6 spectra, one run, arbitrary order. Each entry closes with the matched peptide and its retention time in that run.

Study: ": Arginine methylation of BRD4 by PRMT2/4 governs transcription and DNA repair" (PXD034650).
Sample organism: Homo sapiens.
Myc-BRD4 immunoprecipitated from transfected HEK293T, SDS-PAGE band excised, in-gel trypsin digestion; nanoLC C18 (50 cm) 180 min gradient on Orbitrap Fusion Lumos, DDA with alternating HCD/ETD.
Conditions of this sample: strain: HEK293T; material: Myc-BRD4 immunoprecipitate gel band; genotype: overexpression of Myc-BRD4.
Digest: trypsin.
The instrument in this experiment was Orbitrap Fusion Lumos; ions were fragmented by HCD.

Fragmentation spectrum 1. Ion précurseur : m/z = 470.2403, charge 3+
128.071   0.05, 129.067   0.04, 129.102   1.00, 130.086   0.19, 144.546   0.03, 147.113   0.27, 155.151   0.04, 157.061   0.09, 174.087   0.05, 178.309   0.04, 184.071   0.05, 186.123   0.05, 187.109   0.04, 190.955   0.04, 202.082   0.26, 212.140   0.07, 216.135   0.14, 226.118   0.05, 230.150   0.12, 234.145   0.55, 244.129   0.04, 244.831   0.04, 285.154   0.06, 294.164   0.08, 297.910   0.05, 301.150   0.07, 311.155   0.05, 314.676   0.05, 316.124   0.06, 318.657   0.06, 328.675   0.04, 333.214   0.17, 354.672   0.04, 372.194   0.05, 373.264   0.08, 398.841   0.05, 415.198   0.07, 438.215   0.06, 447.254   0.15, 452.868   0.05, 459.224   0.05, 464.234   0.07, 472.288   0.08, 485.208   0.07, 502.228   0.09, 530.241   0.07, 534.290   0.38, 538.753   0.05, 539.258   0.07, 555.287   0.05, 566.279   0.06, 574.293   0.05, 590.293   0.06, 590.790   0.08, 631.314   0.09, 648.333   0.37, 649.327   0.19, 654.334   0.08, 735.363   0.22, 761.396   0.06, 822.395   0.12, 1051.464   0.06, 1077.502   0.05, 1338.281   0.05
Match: TKKNN[Deamidated]SSNSNVSK (confidence 0.85) / TKKN[Deamidated]NSSNSNVSK (confidence 0.10)
Localization is not certain.
Ion assignments (best match):
128.071   0.05 = ?, 129.067   0.04 = ?, 129.102   1.00 = y1-H2O, 130.086   0.19 = y1-NH3, 144.546   0.03 = ?, 147.113   0.27 = y1, 155.151   0.04 = ?, 157.061   0.09 = ?, 174.087   0.05 = internal SN-CO, 178.309   0.04 = ?, 184.071   0.05 = internal SN-H2O, 186.123   0.05 = ?, 187.109   0.04 = internal VS, 190.955   0.04 = ?, 202.082   0.26 = internal SN, 212.140   0.07 = b2-H2O, 216.135   0.14 = y2-H2O, 226.118   0.05 = ?, 230.150   0.12 = b2, 234.145   0.55 = y2, 244.129   0.04 = ?, 244.831   0.04 = ?, 285.154   0.06 = b5-H2O++, 294.164   0.08 = b5++, 297.910   0.05 = ?, 301.150   0.07 = internal SNV, 311.155   0.05 = ?, 314.676   0.05 = ?, 316.124   0.06 = internal NSN, 318.657   0.06 = ?, 328.675   0.04 = b6-H2O++, 333.214   0.17 = y3, 354.672   0.04 = ?, 372.194   0.05 = ?, 373.264   0.08 = ?, 398.841   0.05 = ?, 415.198   0.07 = ?, 438.215   0.06 = b8++, 447.254   0.15 = y4, 452.868   0.05 = ?, 459.224   0.05 = ?, 464.234   0.07 = precursor-H2O+++, 472.288   0.08 = b4, 485.208   0.07 = ?, 502.228   0.09 = ?, 530.241   0.07 = b10-NH3++, 534.290   0.38 = y5, 538.753   0.05 = b10++, 539.258   0.07 = ?, 555.287   0.05 = ?, 566.279   0.06 = ?, 574.293   0.05 = ?, 590.293   0.06 = ?, 590.790   0.08 = ?, 631.314   0.09 = ?, 648.333   0.37 = y6, 649.327   0.19 = ?, 654.334   0.08 = y12++, 735.363   0.22 = y7, 761.396   0.06 = ?, 822.395   0.12 = y8, 1051.464   0.06 = y10, 1077.502   0.05 = ?, 1338.281   0.05 = ?
Elution time: 1.3 minutes

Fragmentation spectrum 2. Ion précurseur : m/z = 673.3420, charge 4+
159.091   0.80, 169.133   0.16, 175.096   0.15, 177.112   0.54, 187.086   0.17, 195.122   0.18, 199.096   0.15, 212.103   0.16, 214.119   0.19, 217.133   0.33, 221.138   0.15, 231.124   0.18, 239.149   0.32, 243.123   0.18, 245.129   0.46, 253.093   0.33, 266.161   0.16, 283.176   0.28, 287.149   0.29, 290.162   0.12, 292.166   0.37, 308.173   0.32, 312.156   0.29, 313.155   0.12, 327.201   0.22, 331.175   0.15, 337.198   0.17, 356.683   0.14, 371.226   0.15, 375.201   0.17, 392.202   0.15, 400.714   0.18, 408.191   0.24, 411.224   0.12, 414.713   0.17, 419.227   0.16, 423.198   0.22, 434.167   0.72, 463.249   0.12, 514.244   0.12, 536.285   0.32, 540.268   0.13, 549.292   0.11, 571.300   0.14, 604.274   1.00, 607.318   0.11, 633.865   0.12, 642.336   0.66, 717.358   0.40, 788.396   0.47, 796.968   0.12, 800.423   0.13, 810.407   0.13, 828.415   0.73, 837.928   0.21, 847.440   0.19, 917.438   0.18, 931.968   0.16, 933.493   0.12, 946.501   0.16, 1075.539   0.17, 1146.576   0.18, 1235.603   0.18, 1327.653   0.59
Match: KHAAYAWPFYKPVDVEALGLHDY (confidence 0.99)
Ion assignments:
159.091   0.80 = imm(W), 169.133   0.16 = ?, 175.096   0.15 = ?, 177.112   0.54 = ?, 187.086   0.17 = ?, 195.122   0.18 = ?, 199.096   0.15 = ?, 212.103   0.16 = ?, 214.119   0.19 = ?, 217.133   0.33 = internal PF-CO, 221.138   0.15 = ?, 231.124   0.18 = ?, 239.149   0.32 = ?, 243.123   0.18 = ?, 245.129   0.46 = internal PF, 253.093   0.33 = internal HD, 266.161   0.16 = b2, 283.176   0.28 = ?, 287.149   0.29 = ?, 290.162   0.12 = ?, 292.166   0.37 = internal YK, 308.173   0.32 = internal GLH, 312.156   0.29 = internal PVD, 313.155   0.12 = b6-NH3++, 327.201   0.22 = ?, 331.175   0.15 = ?, 337.198   0.17 = b3, 356.683   0.14 = ?, 371.226   0.15 = ?, 375.201   0.17 = ?, 392.202   0.15 = ?, 400.714   0.18 = ?, 408.191   0.24 = internal PFY, 411.224   0.12 = internal PVDV, 414.713   0.17 = b7++, 419.227   0.16 = ?, 423.198   0.22 = internal GLHD, 434.167   0.72 = y3, 463.249   0.12 = ?, 514.244   0.12 = ?, 536.285   0.32 = internal PFYK, 540.268   0.13 = internal PVDVE, 549.292   0.11 = ?, 571.300   0.14 = b5, 604.274   1.00 = y5, 607.318   0.11 = ?, 633.865   0.12 = ?, 642.336   0.66 = b6, 717.358   0.40 = y6, 788.396   0.47 = y7, 796.968   0.12 = ?, 800.423   0.13 = a7, 810.407   0.13 = b7-H2O, 828.415   0.73 = b7, 837.928   0.21 = b14++, 847.440   0.19 = ?, 917.438   0.18 = y8, 931.968   0.16 = y16++, 933.493   0.12 = ?, 946.501   0.16 = ?, 1075.539   0.17 = ?, 1146.576   0.18 = ?, 1235.603   0.18 = b10, 1327.653   0.59 = y12
Elution time: 114.2 minutes

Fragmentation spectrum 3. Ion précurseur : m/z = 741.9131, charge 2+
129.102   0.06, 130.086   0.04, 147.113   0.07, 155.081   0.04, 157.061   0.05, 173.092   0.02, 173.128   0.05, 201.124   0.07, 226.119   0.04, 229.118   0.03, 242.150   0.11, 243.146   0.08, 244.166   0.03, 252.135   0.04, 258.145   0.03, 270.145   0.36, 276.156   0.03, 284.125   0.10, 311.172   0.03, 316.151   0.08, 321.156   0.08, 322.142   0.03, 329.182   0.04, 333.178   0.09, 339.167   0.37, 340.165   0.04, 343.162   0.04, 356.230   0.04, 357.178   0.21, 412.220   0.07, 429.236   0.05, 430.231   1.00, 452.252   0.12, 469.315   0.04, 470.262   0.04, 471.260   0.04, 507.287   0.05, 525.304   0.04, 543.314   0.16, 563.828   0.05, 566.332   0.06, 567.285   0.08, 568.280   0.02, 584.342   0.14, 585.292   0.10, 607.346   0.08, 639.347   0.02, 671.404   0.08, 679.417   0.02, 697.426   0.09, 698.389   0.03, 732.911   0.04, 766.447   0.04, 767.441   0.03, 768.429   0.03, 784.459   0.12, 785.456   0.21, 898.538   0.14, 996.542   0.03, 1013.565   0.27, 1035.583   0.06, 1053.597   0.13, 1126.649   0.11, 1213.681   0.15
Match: [Formyl]-QLSLDINKLPGEK (confidence 0.90)
Ion assignments:
129.102   0.06 = y1-H2O, 130.086   0.04 = y1-NH3, 147.113   0.07 = y1, 155.081   0.04 = internal PG, 157.061   0.05 = b1, 173.092   0.02 = ?, 173.128   0.05 = internal LS-CO, 201.124   0.07 = internal LS, 226.119   0.04 = ?, 229.118   0.03 = internal LD, 242.150   0.11 = a2, 243.146   0.08 = internal NK, 244.166   0.03 = ?, 252.135   0.04 = b2-H2O, 258.145   0.03 = y2-H2O, 270.145   0.36 = b2, 276.156   0.03 = y2, 284.125   0.10 = internal PGE, 311.172   0.03 = ?, 316.151   0.08 = y3-NH3, 321.156   0.08 = ?, 322.142   0.03 = ?, 329.182   0.04 = a3, 333.178   0.09 = y3, 339.167   0.37 = b3-H2O, 340.165   0.04 = ?, 343.162   0.04 = internal DIN, 356.230   0.04 = internal INK, 357.178   0.21 = b3, 412.220   0.07 = y4-H2O, 429.236   0.05 = internal LSLD, 430.231   1.00 = y4, 452.252   0.12 = b4-H2O, 469.315   0.04 = internal INKL, 470.262   0.04 = b4, 471.260   0.04 = internal DINK, 507.287   0.05 = y9++, 525.304   0.04 = y5-H2O, 543.314   0.16 = y5, 563.828   0.05 = y10++, 566.332   0.06 = ?, 567.285   0.08 = ?, 568.280   0.02 = ?, 584.342   0.14 = ?, 585.292   0.10 = b5, 607.346   0.08 = y11++, 639.347   0.02 = ?, 671.404   0.08 = y6, 679.417   0.02 = ?, 697.426   0.09 = ?, 698.389   0.03 = ?, 732.911   0.04 = precursor-H2O++, 766.447   0.04 = ?, 767.441   0.03 = y7-H2O, 768.429   0.03 = y7-NH3, 784.459   0.12 = ?, 785.456   0.21 = y7, 898.538   0.14 = y8, 996.542   0.03 = y9-NH3, 1013.565   0.27 = y9, 1035.583   0.06 = b9-H2O, 1053.597   0.13 = b9, 1126.649   0.11 = y10, 1213.681   0.15 = y11
Elution time: 88.5 minutes

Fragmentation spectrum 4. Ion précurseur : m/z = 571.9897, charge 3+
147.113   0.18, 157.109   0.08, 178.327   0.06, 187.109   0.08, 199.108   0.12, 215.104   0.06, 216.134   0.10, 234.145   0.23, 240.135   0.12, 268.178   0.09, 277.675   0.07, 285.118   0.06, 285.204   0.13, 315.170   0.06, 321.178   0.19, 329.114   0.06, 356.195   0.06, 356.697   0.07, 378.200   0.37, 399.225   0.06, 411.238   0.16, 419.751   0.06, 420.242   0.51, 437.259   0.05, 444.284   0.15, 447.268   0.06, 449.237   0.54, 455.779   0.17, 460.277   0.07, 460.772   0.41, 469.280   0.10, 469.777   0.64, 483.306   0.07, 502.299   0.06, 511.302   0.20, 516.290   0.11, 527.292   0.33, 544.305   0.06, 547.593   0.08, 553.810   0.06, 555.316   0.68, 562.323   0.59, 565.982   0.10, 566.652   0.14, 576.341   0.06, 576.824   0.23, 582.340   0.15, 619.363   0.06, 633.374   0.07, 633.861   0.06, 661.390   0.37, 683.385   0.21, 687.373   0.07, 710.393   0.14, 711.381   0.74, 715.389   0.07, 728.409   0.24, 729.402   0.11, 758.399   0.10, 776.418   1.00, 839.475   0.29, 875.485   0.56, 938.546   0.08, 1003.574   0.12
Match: RKPQ[Deamidated]AEKVDVIAGSSK (confidence 0.98)
Ion assignments:
147.113   0.18 = y1, 157.109   0.08 = ?, 178.327   0.06 = ?, 187.109   0.08 = internal VD-CO, 199.108   0.12 = ?, 215.104   0.06 = internal VD, 216.134   0.10 = y2-H2O, 234.145   0.23 = y2, 240.135   0.12 = ?, 268.178   0.09 = b2-NH3, 277.675   0.07 = ?, 285.118   0.06 = ?, 285.204   0.13 = b2, 315.170   0.06 = ?, 321.178   0.19 = y3, 329.114   0.06 = ?, 356.195   0.06 = b6++, 356.697   0.07 = ?, 378.200   0.37 = y4, 399.225   0.06 = internal DVIA, 411.238   0.16 = b7-H2O++, 419.751   0.06 = ?, 420.242   0.51 = b7++, 437.259   0.05 = ?, 444.284   0.15 = ?, 447.268   0.06 = ?, 449.237   0.54 = y5, 455.779   0.17 = ?, 460.277   0.07 = ?, 460.772   0.41 = b8-H2O++, 469.280   0.10 = ?, 469.777   0.64 = b8++, 483.306   0.07 = a4, 502.299   0.06 = y10++, 511.302   0.20 = b4, 516.290   0.11 = ?, 527.292   0.33 = b9++, 544.305   0.06 = y6-H2O, 547.593   0.08 = ?, 553.810   0.06 = ?, 555.316   0.68 = ?, 562.323   0.59 = y6, 565.982   0.10 = precursor-H2O+++, 566.652   0.14 = ?, 576.341   0.06 = ?, 576.824   0.23 = b10++, 582.340   0.15 = b5, 619.363   0.06 = ?, 633.374   0.07 = b11++, 633.861   0.06 = ?, 661.390   0.37 = y7, 683.385   0.21 = a6, 687.373   0.07 = ?, 710.393   0.14 = ?, 711.381   0.74 = b6, 715.389   0.07 = y14++, 728.409   0.24 = ?, 729.402   0.11 = ?, 758.399   0.10 = y8-H2O, 776.418   1.00 = y8, 839.475   0.29 = b7, 875.485   0.56 = y9, 938.546   0.08 = b8, 1003.574   0.12 = y10
Elution time: 5.9 minutes

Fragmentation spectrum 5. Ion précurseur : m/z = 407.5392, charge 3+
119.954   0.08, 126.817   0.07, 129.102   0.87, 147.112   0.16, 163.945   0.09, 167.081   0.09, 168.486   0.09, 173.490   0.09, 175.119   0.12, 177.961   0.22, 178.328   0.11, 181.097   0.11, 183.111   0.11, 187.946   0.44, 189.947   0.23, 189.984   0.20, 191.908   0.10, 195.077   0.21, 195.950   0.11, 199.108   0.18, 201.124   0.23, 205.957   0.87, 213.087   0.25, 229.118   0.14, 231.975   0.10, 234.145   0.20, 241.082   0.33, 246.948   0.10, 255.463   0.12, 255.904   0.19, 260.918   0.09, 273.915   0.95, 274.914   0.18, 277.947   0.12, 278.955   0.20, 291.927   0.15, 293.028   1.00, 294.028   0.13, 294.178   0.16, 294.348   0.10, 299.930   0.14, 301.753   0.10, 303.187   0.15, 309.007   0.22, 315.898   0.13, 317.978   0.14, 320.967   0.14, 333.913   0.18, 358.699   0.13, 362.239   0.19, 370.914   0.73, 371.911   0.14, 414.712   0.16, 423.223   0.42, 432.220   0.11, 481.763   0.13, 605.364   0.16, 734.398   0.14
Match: EEVEEN[Deamidated]KKSK (confidence 0.95)
Ion assignments:
119.954   0.08 = ?, 126.817   0.07 = ?, 129.102   0.87 = y1-H2O, 147.112   0.16 = y1, 163.945   0.09 = ?, 167.081   0.09 = ?, 168.486   0.09 = ?, 173.490   0.09 = ?, 175.119   0.12 = ?, 177.961   0.22 = ?, 178.328   0.11 = ?, 181.097   0.11 = ?, 183.111   0.11 = ?, 187.946   0.44 = ?, 189.947   0.23 = ?, 189.984   0.20 = ?, 191.908   0.10 = ?, 195.077   0.21 = ?, 195.950   0.11 = ?, 199.108   0.18 = ?, 201.124   0.23 = ?, 205.957   0.87 = ?, 213.087   0.25 = ?, 229.118   0.14 = ?, 231.975   0.10 = ?, 234.145   0.20 = y2, 241.082   0.33 = b2-H2O, 246.948   0.10 = ?, 255.463   0.12 = ?, 255.904   0.19 = ?, 260.918   0.09 = ?, 273.915   0.95 = ?, 274.914   0.18 = ?, 277.947   0.12 = ?, 278.955   0.20 = ?, 291.927   0.15 = ?, 293.028   1.00 = ?, 294.028   0.13 = ?, 294.178   0.16 = y5-H2O++, 294.348   0.10 = ?, 299.930   0.14 = ?, 301.753   0.10 = ?, 303.187   0.15 = y5++, 309.007   0.22 = ?, 315.898   0.13 = ?, 317.978   0.14 = ?, 320.967   0.14 = ?, 333.913   0.18 = ?, 358.699   0.13 = y6-H2O++, 362.239   0.19 = y3, 370.914   0.73 = ?, 371.911   0.14 = ?, 414.712   0.16 = ?, 423.223   0.42 = y7-H2O++, 432.220   0.11 = y7++, 481.763   0.13 = y8++, 605.364   0.16 = y5, 734.398   0.14 = y6
Elution time: 5.4 minutes

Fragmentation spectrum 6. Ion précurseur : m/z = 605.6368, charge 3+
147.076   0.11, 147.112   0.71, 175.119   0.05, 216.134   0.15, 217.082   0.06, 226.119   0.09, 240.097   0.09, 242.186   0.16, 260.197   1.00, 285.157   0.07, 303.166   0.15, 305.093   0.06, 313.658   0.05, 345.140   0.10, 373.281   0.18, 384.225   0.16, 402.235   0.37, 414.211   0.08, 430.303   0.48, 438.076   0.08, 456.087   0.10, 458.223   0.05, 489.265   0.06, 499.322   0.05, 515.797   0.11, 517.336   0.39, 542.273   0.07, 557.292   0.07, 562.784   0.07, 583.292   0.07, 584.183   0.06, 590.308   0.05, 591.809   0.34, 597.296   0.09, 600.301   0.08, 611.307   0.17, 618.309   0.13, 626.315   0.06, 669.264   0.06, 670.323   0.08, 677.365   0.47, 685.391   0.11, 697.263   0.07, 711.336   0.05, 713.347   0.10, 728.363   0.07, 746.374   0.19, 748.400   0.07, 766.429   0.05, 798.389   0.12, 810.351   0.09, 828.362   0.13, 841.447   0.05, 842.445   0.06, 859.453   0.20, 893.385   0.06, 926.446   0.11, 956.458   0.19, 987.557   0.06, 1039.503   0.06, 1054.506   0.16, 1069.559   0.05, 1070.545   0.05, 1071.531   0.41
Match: SSKVSEQLKC[Trioxidation]C[Carbamidomethyl]SGILK (confidence 0.90)
Ion assignments:
147.076   0.11 = a2, 147.112   0.71 = y1, 175.119   0.05 = ?, 216.134   0.15 = internal SK, 217.082   0.06 = internal SE, 226.119   0.09 = ?, 240.097   0.09 = ?, 242.186   0.16 = y2-H2O, 260.197   1.00 = y2, 285.157   0.07 = b3-H2O, 303.166   0.15 = b3, 305.093   0.06 = internal C[Carbamidomethyl]SG, 313.658   0.05 = ?, 345.140   0.10 = internal SEQ, 373.281   0.18 = y3, 384.225   0.16 = b4-H2O, 402.235   0.37 = b4, 414.211   0.08 = ?, 430.303   0.48 = y4, 438.076   0.08 = ?, 456.087   0.10 = internal C[Trioxidation]C[Carbamidomethyl]SG, 458.223   0.05 = internal SEQL, 489.265   0.06 = b5, 499.322   0.05 = y5-H2O, 515.797   0.11 = ?, 517.336   0.39 = y5, 542.273   0.07 = ?, 557.292   0.07 = ?, 562.784   0.07 = ?, 583.292   0.07 = ?, 584.183   0.06 = ?, 590.308   0.05 = ?, 591.809   0.34 = ?, 597.296   0.09 = ?, 600.301   0.08 = b6-H2O, 611.307   0.17 = ?, 618.309   0.13 = b6, 626.315   0.06 = ?, 669.264   0.06 = ?, 670.323   0.08 = ?, 677.365   0.47 = y6, 685.391   0.11 = ?, 697.263   0.07 = ?, 711.336   0.05 = ?, 713.347   0.10 = ?, 728.363   0.07 = b7-H2O, 746.374   0.19 = b7, 748.400   0.07 = ?, 766.429   0.05 = ?, 798.389   0.12 = ?, 810.351   0.09 = y7-H2O, 828.362   0.13 = y7, 841.447   0.05 = b8-H2O, 842.445   0.06 = ?, 859.453   0.20 = b8, 893.385   0.06 = ?, 926.446   0.11 = ?, 956.458   0.19 = y8, 987.557   0.06 = b9, 1039.503   0.06 = ?, 1054.506   0.16 = ?, 1069.559   0.05 = ?, 1070.545   0.05 = ?, 1071.531   0.41 = ?
Elution time: 30.1 minutes